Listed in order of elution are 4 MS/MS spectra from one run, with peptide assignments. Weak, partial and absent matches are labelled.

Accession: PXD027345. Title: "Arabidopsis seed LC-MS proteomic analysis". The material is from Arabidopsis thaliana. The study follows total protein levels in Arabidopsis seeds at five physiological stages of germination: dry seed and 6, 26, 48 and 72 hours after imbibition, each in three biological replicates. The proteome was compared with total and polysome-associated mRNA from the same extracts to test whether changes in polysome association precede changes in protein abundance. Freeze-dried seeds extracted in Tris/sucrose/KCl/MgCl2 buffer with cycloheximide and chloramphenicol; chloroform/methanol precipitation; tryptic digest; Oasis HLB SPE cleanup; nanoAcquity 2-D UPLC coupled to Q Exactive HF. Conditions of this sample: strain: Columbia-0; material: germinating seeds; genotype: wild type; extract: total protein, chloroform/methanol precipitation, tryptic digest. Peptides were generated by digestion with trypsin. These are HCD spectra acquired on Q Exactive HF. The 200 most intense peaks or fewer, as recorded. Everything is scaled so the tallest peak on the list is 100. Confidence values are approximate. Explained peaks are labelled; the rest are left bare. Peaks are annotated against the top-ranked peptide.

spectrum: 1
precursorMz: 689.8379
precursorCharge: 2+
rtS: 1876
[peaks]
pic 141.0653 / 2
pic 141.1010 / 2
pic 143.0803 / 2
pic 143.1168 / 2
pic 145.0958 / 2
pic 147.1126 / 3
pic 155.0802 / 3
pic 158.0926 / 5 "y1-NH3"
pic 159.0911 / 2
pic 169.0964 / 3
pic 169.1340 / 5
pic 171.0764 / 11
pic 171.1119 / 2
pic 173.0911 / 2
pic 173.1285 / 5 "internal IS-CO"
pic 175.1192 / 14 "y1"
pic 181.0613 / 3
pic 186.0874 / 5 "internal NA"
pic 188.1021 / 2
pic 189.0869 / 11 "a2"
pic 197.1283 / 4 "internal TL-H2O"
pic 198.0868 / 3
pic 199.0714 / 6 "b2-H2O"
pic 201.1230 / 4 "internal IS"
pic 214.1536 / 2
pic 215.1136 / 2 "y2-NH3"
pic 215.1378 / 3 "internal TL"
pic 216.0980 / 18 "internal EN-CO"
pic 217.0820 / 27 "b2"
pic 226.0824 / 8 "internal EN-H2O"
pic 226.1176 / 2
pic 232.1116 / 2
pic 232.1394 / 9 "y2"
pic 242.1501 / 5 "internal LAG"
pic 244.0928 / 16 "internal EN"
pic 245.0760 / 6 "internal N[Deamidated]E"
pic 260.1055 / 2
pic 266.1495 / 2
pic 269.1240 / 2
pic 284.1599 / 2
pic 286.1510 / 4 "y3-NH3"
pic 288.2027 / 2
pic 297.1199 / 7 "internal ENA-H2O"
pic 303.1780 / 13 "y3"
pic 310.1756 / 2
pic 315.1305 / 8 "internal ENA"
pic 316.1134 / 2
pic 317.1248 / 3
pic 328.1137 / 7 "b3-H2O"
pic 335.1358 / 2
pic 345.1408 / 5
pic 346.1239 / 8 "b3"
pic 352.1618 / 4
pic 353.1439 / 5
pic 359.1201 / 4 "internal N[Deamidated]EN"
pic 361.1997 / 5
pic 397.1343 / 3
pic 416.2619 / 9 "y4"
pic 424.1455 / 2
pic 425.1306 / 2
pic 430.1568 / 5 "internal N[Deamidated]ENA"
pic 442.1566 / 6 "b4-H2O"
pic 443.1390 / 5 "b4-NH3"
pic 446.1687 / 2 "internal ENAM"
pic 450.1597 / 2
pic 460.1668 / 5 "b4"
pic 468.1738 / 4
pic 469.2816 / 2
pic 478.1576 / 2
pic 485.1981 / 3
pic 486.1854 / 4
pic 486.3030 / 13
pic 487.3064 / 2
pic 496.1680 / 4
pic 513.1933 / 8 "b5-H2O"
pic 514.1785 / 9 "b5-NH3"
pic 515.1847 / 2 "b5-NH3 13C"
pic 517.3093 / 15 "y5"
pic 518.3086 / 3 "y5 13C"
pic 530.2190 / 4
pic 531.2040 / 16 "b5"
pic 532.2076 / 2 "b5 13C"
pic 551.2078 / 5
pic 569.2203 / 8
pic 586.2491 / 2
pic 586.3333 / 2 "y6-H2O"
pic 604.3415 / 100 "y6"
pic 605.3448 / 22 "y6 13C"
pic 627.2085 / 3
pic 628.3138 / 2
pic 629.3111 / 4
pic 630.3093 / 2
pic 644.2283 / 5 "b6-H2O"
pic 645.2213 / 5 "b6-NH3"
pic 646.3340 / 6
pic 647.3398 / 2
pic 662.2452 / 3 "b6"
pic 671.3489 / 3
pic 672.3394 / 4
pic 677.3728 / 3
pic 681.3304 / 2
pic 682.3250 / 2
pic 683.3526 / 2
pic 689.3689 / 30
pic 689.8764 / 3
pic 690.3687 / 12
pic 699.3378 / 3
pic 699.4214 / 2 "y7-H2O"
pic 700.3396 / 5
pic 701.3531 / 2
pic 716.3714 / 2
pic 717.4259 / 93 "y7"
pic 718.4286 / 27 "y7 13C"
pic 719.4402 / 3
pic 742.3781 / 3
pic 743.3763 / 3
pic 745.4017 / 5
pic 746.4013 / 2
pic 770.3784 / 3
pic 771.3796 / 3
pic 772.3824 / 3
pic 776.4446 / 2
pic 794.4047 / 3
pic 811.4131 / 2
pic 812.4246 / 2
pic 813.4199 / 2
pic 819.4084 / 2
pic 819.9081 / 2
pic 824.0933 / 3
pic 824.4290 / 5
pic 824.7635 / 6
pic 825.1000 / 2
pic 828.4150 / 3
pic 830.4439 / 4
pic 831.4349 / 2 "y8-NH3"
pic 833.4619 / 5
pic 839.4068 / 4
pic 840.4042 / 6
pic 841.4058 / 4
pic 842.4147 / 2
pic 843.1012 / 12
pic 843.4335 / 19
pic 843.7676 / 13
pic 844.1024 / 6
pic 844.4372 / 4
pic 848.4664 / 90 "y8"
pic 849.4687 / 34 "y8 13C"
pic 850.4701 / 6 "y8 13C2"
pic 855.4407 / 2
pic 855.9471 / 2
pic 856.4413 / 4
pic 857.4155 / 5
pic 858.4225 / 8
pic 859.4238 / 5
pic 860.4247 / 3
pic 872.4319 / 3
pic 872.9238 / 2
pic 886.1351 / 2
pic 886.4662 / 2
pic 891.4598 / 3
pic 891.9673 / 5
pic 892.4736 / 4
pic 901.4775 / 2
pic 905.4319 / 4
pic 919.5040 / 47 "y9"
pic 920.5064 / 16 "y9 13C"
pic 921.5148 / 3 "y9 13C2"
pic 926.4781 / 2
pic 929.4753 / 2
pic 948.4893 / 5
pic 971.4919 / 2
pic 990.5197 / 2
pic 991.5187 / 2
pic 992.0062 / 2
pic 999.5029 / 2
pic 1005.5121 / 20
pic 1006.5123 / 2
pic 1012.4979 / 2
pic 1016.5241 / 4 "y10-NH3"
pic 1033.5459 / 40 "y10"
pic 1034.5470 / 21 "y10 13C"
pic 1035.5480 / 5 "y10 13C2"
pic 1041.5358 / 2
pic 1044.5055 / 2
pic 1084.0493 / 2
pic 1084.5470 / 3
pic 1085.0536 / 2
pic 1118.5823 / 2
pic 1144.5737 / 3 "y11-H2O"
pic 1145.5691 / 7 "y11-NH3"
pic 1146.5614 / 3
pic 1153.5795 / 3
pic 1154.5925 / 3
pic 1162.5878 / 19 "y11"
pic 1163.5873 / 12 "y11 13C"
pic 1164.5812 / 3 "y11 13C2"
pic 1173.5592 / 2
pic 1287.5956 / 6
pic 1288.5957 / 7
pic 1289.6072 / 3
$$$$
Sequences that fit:
1) TN[Deamidated]ENAMISTLAGR (prob. 0.95)
Elemental formula: C55H95N17O22S
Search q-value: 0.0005

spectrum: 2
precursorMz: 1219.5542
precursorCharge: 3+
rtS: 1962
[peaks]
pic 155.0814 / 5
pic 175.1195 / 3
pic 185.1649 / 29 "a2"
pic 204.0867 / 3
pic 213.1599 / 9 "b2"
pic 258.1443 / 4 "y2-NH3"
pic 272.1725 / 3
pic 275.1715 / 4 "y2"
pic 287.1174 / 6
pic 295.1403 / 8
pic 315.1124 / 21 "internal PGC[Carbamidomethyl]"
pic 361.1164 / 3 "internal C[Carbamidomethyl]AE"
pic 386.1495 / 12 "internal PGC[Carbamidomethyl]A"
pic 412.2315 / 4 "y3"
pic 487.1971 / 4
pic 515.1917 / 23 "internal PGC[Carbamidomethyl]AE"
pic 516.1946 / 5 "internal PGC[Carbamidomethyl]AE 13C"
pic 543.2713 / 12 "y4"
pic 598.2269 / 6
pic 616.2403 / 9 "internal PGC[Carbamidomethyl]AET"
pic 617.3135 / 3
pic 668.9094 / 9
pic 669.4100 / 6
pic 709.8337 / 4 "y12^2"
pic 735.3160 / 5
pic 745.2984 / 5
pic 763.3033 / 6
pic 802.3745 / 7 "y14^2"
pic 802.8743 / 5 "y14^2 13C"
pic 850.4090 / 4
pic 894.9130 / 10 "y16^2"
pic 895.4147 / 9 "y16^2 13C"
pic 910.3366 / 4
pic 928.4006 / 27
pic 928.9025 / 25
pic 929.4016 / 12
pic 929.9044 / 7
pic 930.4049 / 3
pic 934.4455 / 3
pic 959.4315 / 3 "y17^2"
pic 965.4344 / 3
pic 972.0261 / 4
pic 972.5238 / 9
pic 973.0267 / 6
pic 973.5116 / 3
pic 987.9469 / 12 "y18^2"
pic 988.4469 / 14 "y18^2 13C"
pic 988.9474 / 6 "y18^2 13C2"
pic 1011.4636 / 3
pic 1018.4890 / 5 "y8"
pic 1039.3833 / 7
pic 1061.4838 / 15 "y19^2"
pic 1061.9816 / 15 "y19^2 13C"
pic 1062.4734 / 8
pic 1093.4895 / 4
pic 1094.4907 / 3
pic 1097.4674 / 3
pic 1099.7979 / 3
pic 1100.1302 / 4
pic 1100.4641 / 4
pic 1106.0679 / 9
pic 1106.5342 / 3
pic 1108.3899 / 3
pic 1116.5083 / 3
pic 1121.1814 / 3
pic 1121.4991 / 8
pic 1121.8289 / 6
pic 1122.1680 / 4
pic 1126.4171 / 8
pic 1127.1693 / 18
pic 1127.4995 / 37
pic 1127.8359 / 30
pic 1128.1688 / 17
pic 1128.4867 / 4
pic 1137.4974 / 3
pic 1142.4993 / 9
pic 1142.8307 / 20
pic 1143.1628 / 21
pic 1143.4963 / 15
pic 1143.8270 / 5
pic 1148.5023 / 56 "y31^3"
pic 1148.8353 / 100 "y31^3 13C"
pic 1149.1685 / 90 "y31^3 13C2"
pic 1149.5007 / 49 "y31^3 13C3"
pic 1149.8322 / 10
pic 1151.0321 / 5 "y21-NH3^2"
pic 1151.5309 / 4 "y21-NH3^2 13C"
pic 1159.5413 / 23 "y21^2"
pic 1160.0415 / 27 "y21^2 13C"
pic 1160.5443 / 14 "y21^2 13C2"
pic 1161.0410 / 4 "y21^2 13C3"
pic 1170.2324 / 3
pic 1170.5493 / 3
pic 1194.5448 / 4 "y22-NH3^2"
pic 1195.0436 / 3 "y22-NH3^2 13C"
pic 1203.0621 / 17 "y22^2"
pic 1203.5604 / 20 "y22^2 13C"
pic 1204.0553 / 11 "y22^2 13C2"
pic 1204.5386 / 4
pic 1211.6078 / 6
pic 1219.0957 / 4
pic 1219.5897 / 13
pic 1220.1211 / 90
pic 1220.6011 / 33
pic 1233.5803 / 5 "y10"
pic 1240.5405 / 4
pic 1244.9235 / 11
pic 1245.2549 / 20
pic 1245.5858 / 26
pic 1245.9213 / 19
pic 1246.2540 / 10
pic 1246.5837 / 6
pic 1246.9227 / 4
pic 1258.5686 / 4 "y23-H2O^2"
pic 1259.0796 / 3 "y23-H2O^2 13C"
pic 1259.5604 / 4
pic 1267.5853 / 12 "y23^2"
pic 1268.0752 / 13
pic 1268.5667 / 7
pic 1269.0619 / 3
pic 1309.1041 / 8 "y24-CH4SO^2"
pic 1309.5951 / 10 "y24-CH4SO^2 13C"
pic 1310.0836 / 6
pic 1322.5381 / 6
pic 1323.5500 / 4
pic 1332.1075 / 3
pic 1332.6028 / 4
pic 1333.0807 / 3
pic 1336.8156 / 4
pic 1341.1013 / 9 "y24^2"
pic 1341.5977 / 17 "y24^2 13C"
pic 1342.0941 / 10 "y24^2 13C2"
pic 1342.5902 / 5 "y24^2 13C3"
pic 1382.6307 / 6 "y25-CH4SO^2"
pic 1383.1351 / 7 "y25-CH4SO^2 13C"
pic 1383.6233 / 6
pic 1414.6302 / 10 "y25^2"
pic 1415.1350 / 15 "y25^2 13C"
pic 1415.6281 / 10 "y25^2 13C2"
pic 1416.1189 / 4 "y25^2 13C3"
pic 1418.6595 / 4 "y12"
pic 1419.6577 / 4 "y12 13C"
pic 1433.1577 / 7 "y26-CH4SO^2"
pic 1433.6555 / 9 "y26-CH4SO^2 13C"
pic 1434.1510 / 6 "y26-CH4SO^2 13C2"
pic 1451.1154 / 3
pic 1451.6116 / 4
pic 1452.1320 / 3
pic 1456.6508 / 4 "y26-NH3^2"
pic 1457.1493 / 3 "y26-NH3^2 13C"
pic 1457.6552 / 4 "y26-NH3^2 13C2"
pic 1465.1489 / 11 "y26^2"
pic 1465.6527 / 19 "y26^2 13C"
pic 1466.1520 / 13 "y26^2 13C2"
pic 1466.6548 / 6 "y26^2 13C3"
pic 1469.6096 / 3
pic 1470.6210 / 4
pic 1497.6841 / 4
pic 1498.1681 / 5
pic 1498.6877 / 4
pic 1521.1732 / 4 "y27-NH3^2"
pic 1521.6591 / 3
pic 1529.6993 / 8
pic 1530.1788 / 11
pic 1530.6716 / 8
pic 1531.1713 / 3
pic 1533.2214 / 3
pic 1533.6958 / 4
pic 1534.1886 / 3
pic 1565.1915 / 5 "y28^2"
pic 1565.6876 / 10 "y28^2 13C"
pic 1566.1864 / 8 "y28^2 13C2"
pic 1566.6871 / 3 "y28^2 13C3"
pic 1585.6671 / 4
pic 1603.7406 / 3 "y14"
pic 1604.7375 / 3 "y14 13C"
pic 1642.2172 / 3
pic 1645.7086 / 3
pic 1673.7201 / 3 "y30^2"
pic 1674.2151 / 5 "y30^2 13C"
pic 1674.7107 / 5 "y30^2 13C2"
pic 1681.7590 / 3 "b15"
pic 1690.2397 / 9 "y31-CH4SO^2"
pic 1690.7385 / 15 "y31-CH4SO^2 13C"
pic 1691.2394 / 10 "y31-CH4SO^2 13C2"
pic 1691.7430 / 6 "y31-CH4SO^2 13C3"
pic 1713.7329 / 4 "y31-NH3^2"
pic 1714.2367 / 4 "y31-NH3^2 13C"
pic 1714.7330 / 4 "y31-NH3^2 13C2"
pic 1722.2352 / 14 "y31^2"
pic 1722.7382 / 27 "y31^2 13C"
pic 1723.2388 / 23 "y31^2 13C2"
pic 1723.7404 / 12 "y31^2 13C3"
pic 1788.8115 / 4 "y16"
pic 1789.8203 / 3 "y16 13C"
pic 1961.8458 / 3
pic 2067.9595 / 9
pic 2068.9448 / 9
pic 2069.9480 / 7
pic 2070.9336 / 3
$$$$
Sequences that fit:
1) VIPGC[Carbamidomethyl]AETFM[Oxidation]ESPVFGEGQGQGQSQGFRDMHQK selected as M+1 (prob. 0.99)
Elemental formula: C155H235N45O52S3
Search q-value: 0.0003
Taxon: Arabidopsis thaliana

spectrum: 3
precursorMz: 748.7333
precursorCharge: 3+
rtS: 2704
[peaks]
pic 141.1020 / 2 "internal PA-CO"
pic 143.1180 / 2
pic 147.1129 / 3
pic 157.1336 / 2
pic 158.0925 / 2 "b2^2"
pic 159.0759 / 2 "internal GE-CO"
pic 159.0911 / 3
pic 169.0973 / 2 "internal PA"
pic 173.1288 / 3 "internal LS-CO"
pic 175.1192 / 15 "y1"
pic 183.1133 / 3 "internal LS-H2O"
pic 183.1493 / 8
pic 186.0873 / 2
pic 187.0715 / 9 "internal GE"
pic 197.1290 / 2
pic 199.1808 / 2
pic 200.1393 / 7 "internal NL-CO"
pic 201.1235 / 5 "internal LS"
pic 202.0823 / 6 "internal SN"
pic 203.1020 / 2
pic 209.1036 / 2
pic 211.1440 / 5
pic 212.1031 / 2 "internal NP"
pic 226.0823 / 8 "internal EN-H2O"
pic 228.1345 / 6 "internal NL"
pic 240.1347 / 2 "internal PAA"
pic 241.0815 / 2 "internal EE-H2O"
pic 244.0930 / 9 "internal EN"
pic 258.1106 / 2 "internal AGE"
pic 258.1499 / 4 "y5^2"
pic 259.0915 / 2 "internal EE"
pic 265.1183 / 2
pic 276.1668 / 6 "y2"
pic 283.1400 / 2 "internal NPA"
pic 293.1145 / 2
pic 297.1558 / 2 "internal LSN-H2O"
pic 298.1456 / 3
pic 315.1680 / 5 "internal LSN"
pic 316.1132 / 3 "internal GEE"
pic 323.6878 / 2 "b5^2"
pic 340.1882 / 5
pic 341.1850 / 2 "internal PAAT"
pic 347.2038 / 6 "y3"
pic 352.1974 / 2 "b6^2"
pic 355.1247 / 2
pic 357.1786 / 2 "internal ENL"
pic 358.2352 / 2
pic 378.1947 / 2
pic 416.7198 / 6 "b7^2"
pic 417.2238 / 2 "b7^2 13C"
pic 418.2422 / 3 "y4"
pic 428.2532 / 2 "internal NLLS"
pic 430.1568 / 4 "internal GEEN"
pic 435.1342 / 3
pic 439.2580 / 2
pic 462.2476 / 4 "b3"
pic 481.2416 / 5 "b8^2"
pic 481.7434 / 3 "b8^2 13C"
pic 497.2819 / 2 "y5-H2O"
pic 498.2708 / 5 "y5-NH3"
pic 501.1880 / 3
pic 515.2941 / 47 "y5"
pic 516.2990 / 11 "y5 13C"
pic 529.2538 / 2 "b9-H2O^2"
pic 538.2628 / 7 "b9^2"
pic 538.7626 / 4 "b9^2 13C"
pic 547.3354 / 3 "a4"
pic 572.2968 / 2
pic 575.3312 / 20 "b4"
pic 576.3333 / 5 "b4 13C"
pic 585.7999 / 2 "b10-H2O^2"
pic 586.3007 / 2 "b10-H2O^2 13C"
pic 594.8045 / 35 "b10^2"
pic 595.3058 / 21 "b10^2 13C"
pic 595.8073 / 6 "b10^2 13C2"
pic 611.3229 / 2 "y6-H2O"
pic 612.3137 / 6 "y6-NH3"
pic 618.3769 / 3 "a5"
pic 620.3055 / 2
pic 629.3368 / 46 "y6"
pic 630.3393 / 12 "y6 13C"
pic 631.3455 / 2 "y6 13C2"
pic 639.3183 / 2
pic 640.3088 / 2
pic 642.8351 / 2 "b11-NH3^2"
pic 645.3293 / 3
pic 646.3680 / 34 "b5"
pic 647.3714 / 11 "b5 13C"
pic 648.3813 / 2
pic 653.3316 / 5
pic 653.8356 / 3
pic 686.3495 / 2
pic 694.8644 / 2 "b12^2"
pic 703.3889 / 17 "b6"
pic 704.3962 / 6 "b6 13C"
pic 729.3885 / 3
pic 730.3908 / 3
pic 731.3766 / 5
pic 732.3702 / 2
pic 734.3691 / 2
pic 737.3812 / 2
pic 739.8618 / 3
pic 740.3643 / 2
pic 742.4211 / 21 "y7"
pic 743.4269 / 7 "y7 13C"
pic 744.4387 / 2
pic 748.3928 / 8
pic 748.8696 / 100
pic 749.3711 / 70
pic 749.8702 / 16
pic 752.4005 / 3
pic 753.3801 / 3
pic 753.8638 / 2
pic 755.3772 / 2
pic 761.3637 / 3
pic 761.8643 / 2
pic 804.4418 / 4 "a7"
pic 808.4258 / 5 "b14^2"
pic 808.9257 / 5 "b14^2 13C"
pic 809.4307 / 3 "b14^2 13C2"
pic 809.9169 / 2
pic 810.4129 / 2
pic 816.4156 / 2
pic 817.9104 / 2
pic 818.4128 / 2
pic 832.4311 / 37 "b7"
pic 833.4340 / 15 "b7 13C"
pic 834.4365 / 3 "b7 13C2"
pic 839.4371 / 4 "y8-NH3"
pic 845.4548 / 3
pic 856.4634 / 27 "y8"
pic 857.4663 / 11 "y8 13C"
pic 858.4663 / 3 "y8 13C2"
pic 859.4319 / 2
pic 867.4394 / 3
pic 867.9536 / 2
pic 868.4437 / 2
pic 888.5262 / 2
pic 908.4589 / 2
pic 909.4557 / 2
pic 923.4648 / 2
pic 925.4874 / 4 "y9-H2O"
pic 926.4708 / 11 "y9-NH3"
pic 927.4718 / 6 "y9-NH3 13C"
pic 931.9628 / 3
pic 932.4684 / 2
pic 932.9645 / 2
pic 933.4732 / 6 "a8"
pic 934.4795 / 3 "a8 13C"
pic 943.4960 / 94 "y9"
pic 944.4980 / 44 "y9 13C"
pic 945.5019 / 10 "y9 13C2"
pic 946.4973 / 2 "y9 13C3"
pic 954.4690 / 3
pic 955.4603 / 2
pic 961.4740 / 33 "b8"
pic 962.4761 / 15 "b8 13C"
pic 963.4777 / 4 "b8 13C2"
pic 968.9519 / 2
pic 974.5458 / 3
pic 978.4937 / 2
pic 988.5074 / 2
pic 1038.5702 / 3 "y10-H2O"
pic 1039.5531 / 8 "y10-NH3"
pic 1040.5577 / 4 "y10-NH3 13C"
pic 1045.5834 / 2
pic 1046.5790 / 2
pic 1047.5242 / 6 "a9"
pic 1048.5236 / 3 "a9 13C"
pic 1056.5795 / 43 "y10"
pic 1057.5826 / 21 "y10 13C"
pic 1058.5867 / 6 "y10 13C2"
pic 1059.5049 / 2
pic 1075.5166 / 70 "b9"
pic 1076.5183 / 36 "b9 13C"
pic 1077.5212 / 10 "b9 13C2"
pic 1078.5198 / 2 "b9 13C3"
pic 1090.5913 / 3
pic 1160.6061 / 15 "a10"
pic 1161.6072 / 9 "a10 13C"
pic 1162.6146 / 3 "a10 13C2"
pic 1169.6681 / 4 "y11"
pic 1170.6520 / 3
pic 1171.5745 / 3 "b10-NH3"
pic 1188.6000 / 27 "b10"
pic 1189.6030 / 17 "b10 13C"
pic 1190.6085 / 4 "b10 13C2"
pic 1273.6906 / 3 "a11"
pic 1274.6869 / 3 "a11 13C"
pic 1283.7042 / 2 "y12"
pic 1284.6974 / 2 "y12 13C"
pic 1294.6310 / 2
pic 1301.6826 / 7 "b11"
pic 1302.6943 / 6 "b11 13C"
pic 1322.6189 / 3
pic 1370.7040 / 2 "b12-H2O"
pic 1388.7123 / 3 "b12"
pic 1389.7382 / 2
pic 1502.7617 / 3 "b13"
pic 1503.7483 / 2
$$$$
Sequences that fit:
1) [Carbamidomethyl]-RTFLAGEENLLSNLNPAATR (prob. 0.50)

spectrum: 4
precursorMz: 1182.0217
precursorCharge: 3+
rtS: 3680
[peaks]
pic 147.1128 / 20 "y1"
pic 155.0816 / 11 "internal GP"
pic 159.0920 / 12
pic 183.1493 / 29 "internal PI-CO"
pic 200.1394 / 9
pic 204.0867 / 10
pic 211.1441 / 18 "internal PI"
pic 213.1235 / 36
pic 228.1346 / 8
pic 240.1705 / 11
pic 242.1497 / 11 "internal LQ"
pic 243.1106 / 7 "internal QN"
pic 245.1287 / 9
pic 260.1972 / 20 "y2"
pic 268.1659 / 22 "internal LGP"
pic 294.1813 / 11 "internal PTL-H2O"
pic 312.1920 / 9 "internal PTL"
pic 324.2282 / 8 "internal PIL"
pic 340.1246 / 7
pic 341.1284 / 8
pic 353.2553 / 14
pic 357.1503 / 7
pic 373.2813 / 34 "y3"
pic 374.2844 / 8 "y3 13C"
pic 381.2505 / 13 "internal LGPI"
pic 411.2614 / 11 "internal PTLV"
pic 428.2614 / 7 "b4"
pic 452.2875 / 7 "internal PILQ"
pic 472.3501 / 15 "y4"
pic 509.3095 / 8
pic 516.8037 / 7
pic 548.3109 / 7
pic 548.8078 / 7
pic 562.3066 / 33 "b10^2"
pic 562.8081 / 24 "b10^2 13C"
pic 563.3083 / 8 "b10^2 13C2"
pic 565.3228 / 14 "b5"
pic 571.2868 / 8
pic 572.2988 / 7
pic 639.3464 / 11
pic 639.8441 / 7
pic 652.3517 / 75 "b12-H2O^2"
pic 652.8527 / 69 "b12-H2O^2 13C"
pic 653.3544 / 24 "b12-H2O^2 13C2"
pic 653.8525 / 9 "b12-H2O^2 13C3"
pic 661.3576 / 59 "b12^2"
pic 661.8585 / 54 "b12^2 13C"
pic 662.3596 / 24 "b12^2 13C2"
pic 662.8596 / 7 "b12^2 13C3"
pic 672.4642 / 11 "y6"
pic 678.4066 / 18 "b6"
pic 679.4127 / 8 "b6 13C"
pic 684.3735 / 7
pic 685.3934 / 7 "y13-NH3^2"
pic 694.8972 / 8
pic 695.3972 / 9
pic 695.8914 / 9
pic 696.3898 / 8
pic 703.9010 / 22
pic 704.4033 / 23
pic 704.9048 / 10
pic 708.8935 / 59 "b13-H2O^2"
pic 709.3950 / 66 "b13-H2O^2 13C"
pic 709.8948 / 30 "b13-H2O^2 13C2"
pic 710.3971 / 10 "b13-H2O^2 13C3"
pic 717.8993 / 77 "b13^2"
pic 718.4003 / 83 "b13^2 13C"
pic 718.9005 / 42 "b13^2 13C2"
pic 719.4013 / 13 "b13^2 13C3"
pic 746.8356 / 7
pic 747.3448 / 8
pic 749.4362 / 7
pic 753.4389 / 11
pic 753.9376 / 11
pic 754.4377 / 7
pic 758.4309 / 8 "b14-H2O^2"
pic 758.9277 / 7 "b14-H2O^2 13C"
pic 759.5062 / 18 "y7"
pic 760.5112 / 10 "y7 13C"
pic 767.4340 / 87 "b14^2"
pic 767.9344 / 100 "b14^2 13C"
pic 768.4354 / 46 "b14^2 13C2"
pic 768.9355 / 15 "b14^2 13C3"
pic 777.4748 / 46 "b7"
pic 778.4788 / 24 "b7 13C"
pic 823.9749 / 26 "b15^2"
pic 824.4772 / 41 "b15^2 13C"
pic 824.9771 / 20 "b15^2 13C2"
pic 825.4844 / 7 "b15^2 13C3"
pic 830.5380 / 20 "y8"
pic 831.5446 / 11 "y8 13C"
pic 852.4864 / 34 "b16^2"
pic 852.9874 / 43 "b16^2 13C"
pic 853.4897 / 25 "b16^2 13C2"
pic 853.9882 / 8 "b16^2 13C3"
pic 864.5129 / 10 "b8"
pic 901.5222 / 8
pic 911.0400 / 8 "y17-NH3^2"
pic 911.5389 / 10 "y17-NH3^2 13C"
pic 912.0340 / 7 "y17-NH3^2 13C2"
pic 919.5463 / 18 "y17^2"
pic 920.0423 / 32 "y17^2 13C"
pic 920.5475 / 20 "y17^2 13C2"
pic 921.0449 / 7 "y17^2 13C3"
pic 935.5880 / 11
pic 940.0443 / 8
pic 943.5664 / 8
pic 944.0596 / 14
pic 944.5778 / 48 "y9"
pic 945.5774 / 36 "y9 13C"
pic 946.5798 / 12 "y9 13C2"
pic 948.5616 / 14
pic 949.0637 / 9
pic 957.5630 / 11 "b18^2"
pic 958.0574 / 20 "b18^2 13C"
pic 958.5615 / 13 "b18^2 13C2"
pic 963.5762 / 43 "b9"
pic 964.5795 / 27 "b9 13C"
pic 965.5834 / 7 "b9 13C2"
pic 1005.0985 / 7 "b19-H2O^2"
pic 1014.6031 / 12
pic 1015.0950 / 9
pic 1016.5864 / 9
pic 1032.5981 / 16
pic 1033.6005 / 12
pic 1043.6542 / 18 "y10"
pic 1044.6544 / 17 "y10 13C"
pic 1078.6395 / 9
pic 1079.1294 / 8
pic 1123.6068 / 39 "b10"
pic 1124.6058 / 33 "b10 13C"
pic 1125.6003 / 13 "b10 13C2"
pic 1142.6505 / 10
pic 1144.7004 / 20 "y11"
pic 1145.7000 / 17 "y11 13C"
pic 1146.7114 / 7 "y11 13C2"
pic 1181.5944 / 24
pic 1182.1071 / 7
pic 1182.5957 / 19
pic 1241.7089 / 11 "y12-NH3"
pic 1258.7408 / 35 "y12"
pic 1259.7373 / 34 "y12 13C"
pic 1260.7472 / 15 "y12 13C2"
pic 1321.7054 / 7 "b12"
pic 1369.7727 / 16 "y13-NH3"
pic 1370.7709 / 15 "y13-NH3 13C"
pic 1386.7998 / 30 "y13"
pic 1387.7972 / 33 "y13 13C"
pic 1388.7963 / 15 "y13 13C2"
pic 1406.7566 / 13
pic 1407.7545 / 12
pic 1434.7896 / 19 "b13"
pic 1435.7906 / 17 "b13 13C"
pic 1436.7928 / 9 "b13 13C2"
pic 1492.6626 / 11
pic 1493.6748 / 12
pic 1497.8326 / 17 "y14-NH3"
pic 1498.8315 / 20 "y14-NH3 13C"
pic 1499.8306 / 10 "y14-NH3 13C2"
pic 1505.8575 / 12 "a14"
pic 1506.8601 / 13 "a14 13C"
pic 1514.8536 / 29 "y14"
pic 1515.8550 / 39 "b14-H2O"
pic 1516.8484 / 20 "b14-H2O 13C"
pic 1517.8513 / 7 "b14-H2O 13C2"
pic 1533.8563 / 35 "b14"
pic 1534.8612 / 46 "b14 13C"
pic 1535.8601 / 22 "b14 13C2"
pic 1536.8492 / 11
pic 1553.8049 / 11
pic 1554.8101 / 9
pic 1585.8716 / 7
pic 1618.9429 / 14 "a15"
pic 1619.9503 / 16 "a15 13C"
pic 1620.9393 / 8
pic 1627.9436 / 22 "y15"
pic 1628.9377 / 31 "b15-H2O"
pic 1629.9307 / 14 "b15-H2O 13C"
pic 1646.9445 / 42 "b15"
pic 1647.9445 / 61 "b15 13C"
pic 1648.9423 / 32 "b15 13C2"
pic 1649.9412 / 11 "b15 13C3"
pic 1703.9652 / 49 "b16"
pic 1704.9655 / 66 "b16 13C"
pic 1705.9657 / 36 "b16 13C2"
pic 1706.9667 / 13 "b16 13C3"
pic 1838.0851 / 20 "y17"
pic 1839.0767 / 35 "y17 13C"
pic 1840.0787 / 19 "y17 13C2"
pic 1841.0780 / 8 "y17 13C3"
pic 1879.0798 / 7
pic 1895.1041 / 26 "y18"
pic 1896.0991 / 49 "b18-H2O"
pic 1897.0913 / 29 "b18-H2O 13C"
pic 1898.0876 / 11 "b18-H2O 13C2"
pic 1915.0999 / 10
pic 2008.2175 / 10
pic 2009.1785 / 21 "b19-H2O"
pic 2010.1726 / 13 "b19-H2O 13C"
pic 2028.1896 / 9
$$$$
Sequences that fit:
1) RTGLHLVSVC[Carbamidomethyl]PTLVLGPILQQNTVNASSLVLLK selected as M+3 (prob. 0.98)
Elemental formula: C158H274N44O45S
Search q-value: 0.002